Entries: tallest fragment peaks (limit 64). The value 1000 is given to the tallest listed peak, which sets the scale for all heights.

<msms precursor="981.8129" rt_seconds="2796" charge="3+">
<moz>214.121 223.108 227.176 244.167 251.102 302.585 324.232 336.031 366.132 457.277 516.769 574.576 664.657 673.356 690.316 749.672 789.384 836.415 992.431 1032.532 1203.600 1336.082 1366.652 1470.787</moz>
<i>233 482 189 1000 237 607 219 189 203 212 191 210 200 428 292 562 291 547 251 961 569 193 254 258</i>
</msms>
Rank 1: SYDTSNNPLLILDMYGNPVYSEGGVPK [90%]
Calculated mass: 2942.4008 Da | Mass error: +5.5 ppm | Cleavages seen: 10 of 26 | Measured neutral mass: 2942.417 Da
Peaks accounted for:
223.108 a2
227.176 LL internal
244.167 y2
251.102 b2
366.132 b3
457.277 y5
516.769 y10 2+
673.356 y7
836.415 y8
992.431 b9
1032.532 y10
1203.600 y12
1366.652 y13

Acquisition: The origin of the sample is Toxoplasma gondii RH. Enzyme used for proteolysis: trypsin. Acquired on Q Exactive HF with HCD.